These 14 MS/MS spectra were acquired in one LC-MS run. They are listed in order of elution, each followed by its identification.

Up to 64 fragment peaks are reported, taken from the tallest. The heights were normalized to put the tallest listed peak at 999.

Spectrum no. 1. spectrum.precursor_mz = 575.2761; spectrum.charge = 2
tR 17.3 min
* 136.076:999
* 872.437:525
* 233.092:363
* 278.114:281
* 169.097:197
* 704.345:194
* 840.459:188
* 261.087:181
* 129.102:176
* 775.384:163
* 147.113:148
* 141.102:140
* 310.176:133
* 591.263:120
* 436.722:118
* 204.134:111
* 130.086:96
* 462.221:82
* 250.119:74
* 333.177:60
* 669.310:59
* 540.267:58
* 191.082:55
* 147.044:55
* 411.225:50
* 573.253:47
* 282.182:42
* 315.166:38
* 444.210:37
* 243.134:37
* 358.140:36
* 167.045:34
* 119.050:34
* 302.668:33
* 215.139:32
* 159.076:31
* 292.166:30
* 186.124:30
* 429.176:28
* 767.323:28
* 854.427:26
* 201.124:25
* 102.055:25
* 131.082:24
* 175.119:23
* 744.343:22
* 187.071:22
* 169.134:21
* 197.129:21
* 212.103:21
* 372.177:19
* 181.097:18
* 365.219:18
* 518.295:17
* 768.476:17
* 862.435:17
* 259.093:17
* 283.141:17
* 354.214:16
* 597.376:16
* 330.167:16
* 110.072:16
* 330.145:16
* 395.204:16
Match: YNPALEEEGK
ID confidence: 0.99
Calculated monoisotopic mass: 1148.5350 Da; Error: +2.3 ppm; Matched intensity: 77%; Cleavages seen: 8 of 9
Ions assigned: 102.055 imm(E), 129.102 y1-H2O, 130.086 y1-NH3, 136.076 imm(Y), 141.102 internal PA-CO, 147.113 y1, 159.076 internal EG-CO, 169.097 internal PA, 186.124 y2-H2O, 187.071 internal EG, 204.134 y2, 212.103 internal NP, 215.139 internal LE-CO, 243.134 internal LE, 250.119 a2, 259.093 internal EE, 261.087 b2-NH3, 278.114 b2, 282.182 internal PAL, 283.141 internal NPA, 315.166 y3-H2O, 333.177 y3, 358.140 b3-NH3, 372.177 internal LEE, 411.225 internal PALE, 429.176 b4-NH3, 436.722 y8^2+, 444.210 y4-H2O, 462.221 y4, 540.267 internal PALEE, 573.253 y5-H2O, 591.263 y5, 669.310 internal PALEEE, 704.345 y6, 775.384 y7, 854.427 y8-H2O, 872.437 y8

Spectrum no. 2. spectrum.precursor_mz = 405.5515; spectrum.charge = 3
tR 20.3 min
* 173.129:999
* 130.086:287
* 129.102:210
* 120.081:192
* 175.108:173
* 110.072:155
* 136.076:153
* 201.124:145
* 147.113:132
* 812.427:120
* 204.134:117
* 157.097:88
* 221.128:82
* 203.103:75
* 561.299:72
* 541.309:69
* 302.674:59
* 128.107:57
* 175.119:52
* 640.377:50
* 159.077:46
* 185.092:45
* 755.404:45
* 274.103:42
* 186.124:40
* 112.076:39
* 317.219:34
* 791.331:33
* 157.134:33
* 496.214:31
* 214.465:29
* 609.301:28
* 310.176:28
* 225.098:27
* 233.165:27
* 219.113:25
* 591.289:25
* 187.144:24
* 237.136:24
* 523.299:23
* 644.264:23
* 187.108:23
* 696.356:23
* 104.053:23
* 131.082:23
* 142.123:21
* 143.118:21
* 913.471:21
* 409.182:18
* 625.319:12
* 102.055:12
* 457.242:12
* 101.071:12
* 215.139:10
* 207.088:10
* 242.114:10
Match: SLTTGDVHSLGK
ID confidence: 0.99
Calculated monoisotopic mass: 1213.6303 Da; Error: +2.0 ppm; Matched intensity: 71%; Cleavages seen: 9 of 11
Ions assigned: 110.072 imm(H), 129.102 y1-H2O, 130.086 y1-NH3, 131.082 internal TG-CO, 147.113 y1, 159.077 internal TG, 173.129 a2, 175.108 internal TT-CO, 185.092 internal TT-H2O, 186.124 y2-H2O, 187.108 y2-NH3, 187.144 internal LT-CO, 201.124 b2, 203.103 internal TT, 204.134 y2, 207.088 internal HS-H2O, 215.139 internal LT, 225.098 internal HS, 237.136 internal VH, 274.103 internal TGD, 317.219 y3, 409.182 internal GDVH, 457.242 y9^2+, 523.299 y5-H2O, 541.309 y5, 640.377 y6, 755.404 y7, 812.427 y8, 913.471 y9

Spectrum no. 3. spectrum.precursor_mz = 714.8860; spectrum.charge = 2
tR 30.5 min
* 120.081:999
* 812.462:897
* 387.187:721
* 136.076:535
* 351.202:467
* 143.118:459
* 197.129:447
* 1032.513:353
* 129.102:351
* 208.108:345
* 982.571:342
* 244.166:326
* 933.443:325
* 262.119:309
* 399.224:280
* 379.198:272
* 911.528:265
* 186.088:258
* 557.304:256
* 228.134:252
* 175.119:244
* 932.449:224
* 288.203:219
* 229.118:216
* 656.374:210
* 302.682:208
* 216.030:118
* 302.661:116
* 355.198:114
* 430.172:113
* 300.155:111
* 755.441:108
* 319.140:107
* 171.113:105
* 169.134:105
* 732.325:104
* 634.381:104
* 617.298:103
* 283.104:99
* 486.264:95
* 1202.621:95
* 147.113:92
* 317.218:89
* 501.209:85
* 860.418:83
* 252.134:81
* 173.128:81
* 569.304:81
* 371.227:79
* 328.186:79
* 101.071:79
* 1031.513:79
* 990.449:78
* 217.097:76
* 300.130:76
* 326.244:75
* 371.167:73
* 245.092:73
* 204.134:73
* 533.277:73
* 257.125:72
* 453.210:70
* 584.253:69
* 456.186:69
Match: FNGQAVGVVANQPK
ID confidence: 0.99
Calculated monoisotopic mass: 1427.7521 Da; Error: +3.7 ppm; Matched intensity: 41%; Cleavages seen: 11 of 13
Ions assigned: 101.071 imm(Q), 120.081 imm(F), 129.102 y1-H2O, 147.113 y1, 228.134 internal AVG, 244.166 y2, 245.092 b2-NH3, 257.125 internal GQA, 262.119 b2, 300.130 internal NGQ, 319.140 b3, 355.198 y3-NH3, 371.167 internal NGQA, 430.172 b4-NH3, 486.264 y4, 501.209 b5-NH3, 557.304 y5, 617.298 b6, 656.374 y6, 755.441 y7, 812.462 y8, 911.528 y9, 982.571 y10

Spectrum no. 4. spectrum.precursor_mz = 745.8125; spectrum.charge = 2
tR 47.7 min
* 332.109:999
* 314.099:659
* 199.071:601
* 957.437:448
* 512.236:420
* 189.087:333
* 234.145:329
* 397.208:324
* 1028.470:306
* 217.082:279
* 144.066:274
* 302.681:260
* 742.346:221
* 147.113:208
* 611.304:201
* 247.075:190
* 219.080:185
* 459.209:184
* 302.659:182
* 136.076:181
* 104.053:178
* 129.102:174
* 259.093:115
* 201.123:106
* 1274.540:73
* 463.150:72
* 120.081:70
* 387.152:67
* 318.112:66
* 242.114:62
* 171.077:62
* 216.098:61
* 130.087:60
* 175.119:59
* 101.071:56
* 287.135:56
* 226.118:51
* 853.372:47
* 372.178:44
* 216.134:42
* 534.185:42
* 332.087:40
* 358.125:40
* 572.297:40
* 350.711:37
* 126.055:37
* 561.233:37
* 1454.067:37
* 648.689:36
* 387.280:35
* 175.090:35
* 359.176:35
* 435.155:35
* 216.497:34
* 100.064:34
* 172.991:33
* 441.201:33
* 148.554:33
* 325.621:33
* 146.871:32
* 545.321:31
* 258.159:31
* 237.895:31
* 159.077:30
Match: DTDMASEMVNYSK
ID confidence: 0.99
Calculated monoisotopic mass: 1489.6065 Da; Error: +2.6 ppm; Matched intensity: 64%; Cleavages seen: 7 of 12
Ions assigned: 104.053 imm(M), 129.102 y1-H2O, 130.087 y1-NH3, 136.076 imm(Y), 147.113 y1, 159.077 internal AS, 189.087 a2, 199.071 b2-H2O, 216.134 y2-H2O, 217.082 b2, 219.080 internal DM-CO, 234.145 y2, 247.075 internal DM, 314.099 b3-H2O, 318.112 internal DMA, 332.109 b3, 397.208 y3, 435.155 a4, 463.150 b4, 534.185 b5, 853.372 y7-NH3, 957.437 y8, 1028.470 y9, 1274.540 y11

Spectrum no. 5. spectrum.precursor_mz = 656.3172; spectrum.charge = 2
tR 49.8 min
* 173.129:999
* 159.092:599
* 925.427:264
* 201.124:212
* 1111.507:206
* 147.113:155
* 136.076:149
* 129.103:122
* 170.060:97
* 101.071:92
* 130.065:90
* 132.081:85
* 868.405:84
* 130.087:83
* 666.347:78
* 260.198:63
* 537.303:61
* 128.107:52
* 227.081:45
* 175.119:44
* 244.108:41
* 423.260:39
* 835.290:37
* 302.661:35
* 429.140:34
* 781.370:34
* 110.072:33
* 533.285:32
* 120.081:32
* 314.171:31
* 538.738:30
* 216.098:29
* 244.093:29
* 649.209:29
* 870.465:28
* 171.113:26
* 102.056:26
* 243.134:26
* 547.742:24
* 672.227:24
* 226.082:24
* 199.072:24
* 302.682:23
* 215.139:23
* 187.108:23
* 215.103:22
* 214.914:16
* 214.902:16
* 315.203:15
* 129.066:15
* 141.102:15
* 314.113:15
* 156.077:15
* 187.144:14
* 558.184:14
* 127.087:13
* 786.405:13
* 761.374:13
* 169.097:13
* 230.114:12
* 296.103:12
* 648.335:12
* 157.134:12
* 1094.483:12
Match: TVWGSDENYIK
ID confidence: 0.99
Calculated monoisotopic mass: 1310.6143 Da; Error: +4.2 ppm; Matched intensity: 73%; Cleavages seen: 9 of 10
Ions assigned: 102.056 imm(E), 129.103 y1-H2O, 130.087 y1-NH3, 136.076 imm(Y), 147.113 y1, 159.092 imm(W), 173.129 a2, 201.124 b2, 216.098 internal EN-CO, 226.082 internal EN-H2O, 244.093 internal EN, 244.108 internal WG, 260.198 y2, 423.260 y3, 537.303 y4, 547.742 y9-NH3^2+, 648.335 y5-H2O, 666.347 y5, 781.370 y6, 868.405 y7, 925.427 y8, 1094.483 y9-NH3, 1111.507 y9

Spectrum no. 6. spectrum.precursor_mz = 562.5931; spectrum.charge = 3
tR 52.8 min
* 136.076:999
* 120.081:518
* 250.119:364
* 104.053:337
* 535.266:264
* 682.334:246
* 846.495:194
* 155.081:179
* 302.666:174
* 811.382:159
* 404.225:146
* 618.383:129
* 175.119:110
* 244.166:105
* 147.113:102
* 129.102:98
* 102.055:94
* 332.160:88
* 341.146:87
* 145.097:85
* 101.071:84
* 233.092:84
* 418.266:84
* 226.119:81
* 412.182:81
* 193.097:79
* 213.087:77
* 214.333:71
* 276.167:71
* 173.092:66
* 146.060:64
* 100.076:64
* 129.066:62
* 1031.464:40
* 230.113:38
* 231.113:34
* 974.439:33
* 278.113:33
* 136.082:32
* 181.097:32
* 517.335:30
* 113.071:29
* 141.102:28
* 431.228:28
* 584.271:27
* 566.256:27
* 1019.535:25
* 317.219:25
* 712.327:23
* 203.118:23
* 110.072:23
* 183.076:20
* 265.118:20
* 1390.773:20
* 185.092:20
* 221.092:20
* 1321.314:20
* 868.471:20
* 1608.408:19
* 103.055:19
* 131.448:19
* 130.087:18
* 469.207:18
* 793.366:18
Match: ATAPDQAGYEFMQTR
ID confidence: 0.99
Calculated monoisotopic mass: 1684.7515 Da; Error: +3.5 ppm; Matched intensity: 66%; Cleavages seen: 10 of 14
Ions assigned: 101.071 imm(Q), 102.055 imm(E), 104.053 imm(M), 120.081 imm(F), 129.066 internal AG, 136.076 imm(Y), 145.097 a2, 155.081 b2-H2O, 173.092 b2, 175.119 y1, 185.092 internal PD-CO, 193.097 internal GY-CO, 213.087 internal PD, 221.092 internal GY, 226.119 b3-H2O, 230.113 internal QT, 276.167 y2, 341.146 internal PDQ, 404.225 y3, 412.182 internal APDQ, 469.207 internal PDQAG, 535.266 y4, 566.256 b6-H2O, 584.271 b6, 682.334 y5, 712.327 b8, 793.366 y6-H2O, 811.382 y6, 974.439 y7, 1031.464 y8

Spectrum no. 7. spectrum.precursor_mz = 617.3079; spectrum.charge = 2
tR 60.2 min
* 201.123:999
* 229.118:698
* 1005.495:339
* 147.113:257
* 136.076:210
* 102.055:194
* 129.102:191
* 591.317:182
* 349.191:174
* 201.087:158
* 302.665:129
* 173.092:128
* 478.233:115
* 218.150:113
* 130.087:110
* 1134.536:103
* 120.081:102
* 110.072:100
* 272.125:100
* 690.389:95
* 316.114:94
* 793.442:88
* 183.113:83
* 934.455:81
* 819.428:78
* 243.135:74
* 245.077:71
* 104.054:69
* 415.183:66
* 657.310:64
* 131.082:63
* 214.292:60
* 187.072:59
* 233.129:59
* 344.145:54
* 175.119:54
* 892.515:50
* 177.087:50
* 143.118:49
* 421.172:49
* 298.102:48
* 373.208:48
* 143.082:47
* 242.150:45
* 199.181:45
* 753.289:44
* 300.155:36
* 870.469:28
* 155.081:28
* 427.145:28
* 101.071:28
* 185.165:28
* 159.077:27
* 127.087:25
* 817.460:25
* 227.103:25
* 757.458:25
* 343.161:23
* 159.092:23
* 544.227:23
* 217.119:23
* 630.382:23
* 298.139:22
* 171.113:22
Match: VEADEVLEMAK
ID confidence: 0.99
Calculated monoisotopic mass: 1232.5959 Da; Error: +4.4 ppm; Matched intensity: 71%; Cleavages seen: 10 of 10
Ions assigned: 102.055 imm(E), 104.054 imm(M), 129.102 y1-H2O, 130.087 y1-NH3, 147.113 y1, 159.077 internal AD-CO, 173.092 internal EA-CO, 187.072 internal AD, 201.087 internal EA, 201.123 a2, 218.150 y2, 229.118 b2, 243.135 internal LE, 245.077 internal DE, 298.102 internal EAD-H2O, 300.155 b3, 316.114 internal EAD, 344.145 internal DEV, 349.191 y3, 415.183 b4, 478.233 y4, 544.227 b5, 591.317 y5, 690.389 y6, 819.428 y7, 934.455 y8, 1005.495 y9, 1134.536 y10

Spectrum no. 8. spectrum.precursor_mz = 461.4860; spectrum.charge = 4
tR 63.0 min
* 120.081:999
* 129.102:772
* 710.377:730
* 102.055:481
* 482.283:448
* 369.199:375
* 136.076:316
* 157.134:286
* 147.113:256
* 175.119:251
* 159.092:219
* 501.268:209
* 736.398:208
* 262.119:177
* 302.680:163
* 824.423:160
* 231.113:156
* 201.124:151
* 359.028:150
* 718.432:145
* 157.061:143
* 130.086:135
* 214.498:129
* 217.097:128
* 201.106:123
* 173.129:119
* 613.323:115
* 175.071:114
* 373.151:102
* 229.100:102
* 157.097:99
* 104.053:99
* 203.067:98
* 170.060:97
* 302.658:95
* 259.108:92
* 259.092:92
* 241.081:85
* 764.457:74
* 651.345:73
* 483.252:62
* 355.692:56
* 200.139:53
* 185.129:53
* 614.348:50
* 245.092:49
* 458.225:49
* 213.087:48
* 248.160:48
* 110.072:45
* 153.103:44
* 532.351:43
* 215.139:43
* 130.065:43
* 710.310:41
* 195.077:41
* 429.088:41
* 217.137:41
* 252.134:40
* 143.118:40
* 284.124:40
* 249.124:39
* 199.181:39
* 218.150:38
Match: AKVDSLEEFNPMLGHR
ID confidence: 0.99
Calculated monoisotopic mass: 1841.9094 Da; Error: +3.0 ppm; Matched intensity: 42%; Cleavages seen: 9 of 15
Ions assigned: 102.055 imm(E), 104.053 imm(M), 110.072 imm(H), 120.081 imm(F), 175.119 y1, 200.139 b2, 355.692 y6^2+, 369.199 y3, 482.283 y4, 483.252 b5-H2O, 501.268 b5, 613.323 y5, 614.348 b6, 710.377 y6, 824.423 y7

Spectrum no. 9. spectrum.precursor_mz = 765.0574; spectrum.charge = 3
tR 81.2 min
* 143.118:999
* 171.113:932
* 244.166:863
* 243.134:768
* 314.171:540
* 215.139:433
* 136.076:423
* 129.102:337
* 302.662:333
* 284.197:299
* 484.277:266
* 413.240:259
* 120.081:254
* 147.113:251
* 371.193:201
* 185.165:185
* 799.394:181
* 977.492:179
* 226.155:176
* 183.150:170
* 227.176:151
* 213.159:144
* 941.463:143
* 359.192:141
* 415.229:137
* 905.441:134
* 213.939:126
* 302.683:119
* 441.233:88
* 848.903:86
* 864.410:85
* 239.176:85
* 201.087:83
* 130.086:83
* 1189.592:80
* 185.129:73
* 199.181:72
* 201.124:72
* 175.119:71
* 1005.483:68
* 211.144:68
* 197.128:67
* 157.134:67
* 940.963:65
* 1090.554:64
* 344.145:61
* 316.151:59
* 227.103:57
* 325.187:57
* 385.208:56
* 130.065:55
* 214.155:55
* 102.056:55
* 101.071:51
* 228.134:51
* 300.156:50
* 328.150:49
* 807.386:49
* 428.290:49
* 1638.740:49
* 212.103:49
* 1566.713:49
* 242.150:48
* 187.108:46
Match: AVIEALSDSFAAYRPASEGNPK
ID confidence: 0.99
Calculated monoisotopic mass: 2292.1386 Da; Error: +5.1 ppm; Matched intensity: 75%; Cleavages seen: 10 of 21
Ions assigned: 102.056 imm(E), 120.081 imm(F), 129.102 y1-H2O, 130.086 y1-NH3, 136.076 imm(Y), 143.118 a2, 147.113 y1, 157.134 internal AL-CO, 171.113 b2, 185.129 internal AL, 185.165 internal VI-CO, 201.087 internal EA, 201.124 internal LS, 212.103 internal NP, 213.159 internal VI, 215.139 internal IE-CO, 226.155 y2-H2O, 243.134 internal IE, 244.166 y2, 284.197 b3, 314.171 internal IEA, 316.151 internal LSD, 413.240 b4, 415.229 y4, 484.277 b5, 799.394 y8, 848.903 y16^2+, 905.441 y17^2+, 940.963 y18^2+, 941.463 y18^2+ 13C, 1005.483 y19^2+, 1189.592 y11

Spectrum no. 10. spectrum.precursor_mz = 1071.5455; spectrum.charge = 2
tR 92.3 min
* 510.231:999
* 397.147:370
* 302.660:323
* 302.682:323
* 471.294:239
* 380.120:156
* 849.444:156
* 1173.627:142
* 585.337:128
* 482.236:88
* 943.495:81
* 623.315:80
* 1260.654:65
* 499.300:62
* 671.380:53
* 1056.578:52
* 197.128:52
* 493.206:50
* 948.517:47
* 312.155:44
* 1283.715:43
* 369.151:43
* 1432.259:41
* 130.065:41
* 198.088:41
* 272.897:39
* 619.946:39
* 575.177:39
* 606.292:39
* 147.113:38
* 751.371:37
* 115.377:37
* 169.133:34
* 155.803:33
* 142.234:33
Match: [Gln->pyro-Glu]-QNGNLLQMSPQVTYNPNLK
ID confidence: 0.90
Calculated monoisotopic mass: 2141.0575 Da; Error: +8.8 ppm; Matched intensity: 66%; Cleavages seen: 11 of 18
Ions assigned: 147.113 y1, 198.088 a2, 369.151 a4, 380.120 b4-NH3, 397.147 b4, 471.294 y4, 482.236 a5, 493.206 b5-NH3, 510.231 b5, 585.337 y5, 606.292 b6-NH3, 623.315 b6, 751.371 b7, 849.444 y7, 948.517 y8, 1173.627 y10, 1260.654 y11

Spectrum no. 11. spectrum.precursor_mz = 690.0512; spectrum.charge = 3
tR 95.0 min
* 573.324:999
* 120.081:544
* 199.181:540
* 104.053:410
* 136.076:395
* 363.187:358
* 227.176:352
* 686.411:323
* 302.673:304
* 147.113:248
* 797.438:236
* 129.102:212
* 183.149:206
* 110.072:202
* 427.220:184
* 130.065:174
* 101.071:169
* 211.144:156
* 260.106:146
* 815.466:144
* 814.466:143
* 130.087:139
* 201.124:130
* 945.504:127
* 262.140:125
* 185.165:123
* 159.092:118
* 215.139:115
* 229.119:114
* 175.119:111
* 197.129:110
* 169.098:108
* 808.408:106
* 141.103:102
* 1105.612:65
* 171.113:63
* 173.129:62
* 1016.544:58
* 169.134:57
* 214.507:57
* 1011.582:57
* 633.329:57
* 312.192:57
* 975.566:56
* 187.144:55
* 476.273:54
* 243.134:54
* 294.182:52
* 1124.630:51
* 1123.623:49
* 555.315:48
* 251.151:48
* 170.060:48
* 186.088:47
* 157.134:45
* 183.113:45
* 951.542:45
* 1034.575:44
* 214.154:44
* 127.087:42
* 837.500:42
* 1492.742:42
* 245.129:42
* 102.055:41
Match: LLVIHNFGGTAMQLPLTDK
ID confidence: 0.99
Calculated monoisotopic mass: 2067.1187 Da; Error: +6.3 ppm; Matched intensity: 73%; Cleavages seen: 13 of 18
Ions assigned: 101.071 imm(Q), 104.053 imm(M), 110.072 imm(H), 120.081 imm(F), 129.102 y1-H2O, 130.087 y1-NH3, 147.113 y1, 183.149 internal LP-CO, 187.144 internal LT-CO, 197.129 internal LT-H2O, 199.181 a2, 211.144 internal LP, 215.139 internal LT, 227.176 b2, 251.151 internal IH, 260.106 internal MQ, 262.140 y2, 294.182 internal PLT-H2O, 312.192 internal PLT, 363.187 y3, 427.220 internal PLTD, 476.273 y4, 555.315 y5-H2O, 573.324 y5, 686.411 y6, 797.438 y7-NH3, 814.466 y7, 815.466 y7 13C, 837.500 b7, 945.504 y8, 951.542 b9, 1016.544 y9, 1034.575 b10-H2O, 1105.612 b11-H2O, 1123.623 b11, 1124.630 b11 13C, 1492.742 y14

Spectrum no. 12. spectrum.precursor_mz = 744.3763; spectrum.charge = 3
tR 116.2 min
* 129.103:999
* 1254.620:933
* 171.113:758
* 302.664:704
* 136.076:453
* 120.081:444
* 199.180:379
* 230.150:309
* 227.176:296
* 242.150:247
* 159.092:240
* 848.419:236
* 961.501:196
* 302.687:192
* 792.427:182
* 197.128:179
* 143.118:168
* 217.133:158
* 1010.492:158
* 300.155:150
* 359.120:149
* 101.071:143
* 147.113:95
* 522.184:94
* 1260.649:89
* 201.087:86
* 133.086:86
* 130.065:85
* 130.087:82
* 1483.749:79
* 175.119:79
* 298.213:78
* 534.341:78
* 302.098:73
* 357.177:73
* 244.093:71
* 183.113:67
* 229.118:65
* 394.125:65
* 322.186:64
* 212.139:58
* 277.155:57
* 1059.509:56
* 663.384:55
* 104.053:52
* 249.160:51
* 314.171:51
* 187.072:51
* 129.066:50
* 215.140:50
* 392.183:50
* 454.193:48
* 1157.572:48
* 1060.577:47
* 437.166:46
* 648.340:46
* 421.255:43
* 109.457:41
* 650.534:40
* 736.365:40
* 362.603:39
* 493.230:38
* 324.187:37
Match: IGADDYITKPFSMEELVFR
ID confidence: 0.99
Calculated monoisotopic mass: 2230.0980 Da; Error: +4.1 ppm; Matched intensity: 44%; Cleavages seen: 14 of 18
Ions assigned: 104.053 imm(M), 120.081 imm(F), 136.076 imm(Y), 143.118 a2, 171.113 b2, 175.119 y1, 242.150 b3, 244.093 internal GAD, 302.098 internal ADD, 322.186 y2, 357.177 b4, 359.120 internal GADD, 392.183 internal DYI, 394.125 internal DDY, 421.255 y3, 454.193 b5-H2O, 493.230 internal DYIT, 534.341 y4, 663.384 y5, 792.427 y6, 1010.492 y8, 1059.509 y18^2+, 1157.572 y9, 1254.620 y10, 1483.749 y12

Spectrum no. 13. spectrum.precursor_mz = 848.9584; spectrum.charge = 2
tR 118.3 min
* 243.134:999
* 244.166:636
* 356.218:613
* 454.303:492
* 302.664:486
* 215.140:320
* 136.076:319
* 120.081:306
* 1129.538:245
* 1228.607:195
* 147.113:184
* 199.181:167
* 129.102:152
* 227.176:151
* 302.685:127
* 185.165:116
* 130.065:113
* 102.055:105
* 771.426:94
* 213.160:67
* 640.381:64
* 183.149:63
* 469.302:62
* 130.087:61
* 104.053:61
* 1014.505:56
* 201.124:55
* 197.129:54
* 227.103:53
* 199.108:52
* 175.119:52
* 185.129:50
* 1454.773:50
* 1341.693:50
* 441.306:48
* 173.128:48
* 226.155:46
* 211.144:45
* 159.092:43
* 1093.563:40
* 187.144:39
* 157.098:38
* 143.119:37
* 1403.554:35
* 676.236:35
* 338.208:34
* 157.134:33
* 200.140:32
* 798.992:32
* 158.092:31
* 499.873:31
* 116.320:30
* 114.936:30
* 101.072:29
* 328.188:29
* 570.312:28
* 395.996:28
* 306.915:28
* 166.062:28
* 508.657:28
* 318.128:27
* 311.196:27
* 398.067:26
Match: LELLVDNEMWPLPK
ID confidence: 0.99
Calculated monoisotopic mass: 1695.8906 Da; Error: +6.9 ppm; Matched intensity: 69%; Cleavages seen: 10 of 13
Ions assigned: 102.055 imm(E), 104.053 imm(M), 129.102 y1-H2O, 130.087 y1-NH3, 147.113 y1, 159.092 imm(W), 183.149 internal PL-CO, 185.165 internal LV-CO, 199.181 internal LL-CO, 211.144 internal PL, 213.160 internal LV, 215.140 a2, 226.155 y2-H2O, 227.176 internal LL, 243.134 b2, 244.166 y2, 318.128 internal MW, 328.188 internal LVD, 338.208 b3-H2O, 356.218 b3, 441.306 a4, 454.303 y4, 469.302 b4, 640.381 y5, 771.426 y6, 1014.505 y8, 1129.538 y9, 1228.607 y10, 1341.693 y11, 1454.773 y12

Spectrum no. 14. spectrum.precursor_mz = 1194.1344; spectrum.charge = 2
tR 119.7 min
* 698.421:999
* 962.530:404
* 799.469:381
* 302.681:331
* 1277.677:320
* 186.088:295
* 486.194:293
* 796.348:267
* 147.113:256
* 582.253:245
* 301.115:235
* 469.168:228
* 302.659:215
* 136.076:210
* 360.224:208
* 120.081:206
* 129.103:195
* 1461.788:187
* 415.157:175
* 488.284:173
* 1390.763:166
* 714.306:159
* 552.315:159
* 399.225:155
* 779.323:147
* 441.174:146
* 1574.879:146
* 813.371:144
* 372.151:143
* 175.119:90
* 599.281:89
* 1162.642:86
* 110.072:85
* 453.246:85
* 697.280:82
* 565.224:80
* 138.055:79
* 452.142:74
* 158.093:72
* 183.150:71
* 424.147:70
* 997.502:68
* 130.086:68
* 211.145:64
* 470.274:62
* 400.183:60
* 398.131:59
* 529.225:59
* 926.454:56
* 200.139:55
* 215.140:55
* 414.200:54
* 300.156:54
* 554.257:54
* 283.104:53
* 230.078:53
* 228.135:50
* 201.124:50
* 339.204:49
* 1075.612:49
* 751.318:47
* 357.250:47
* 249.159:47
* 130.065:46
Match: NANDAIDVLAIDSIYTPIQNVK
ID confidence: 0.99
Calculated monoisotopic mass: 2386.2380 Da; Error: +6.8 ppm; Matched intensity: 78%; Cleavages seen: 17 of 21
Ions assigned: 129.103 y1-H2O, 130.086 y1-NH3, 136.076 imm(Y), 147.113 y1, 158.093 a2, 183.150 internal PI-CO, 186.088 b2, 201.124 internal SI, 211.145 internal PI, 230.078 internal ND, 283.104 b3-NH3, 300.156 internal DAI, 301.115 internal AND, 339.204 internal PIQ, 360.224 y3, 372.151 internal ANDA, 398.131 b4-NH3, 399.225 internal AIDV, 414.200 internal NDAI, 415.157 b4, 453.246 internal PIQN, 469.168 b5-NH3, 470.274 y4-H2O, 486.194 b5, 488.284 y4, 552.315 internal PIQNV, 582.253 b6-NH3, 599.281 b6, 697.280 b7-NH3, 698.421 y6, 714.306 b7, 796.348 b8-NH3, 799.469 y7, 813.371 b8, 926.454 b9, 962.530 y8, 997.502 b10, 1075.612 y9, 1162.642 y10, 1277.677 y11, 1390.763 y12, 1461.788 y13, 1574.879 y14

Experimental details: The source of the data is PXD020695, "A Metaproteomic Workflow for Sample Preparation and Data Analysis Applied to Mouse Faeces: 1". Proteins were proteolysed with trypsin. The measurements used Q Exactive HF as the mass spectrometer and HCD for fragmentation.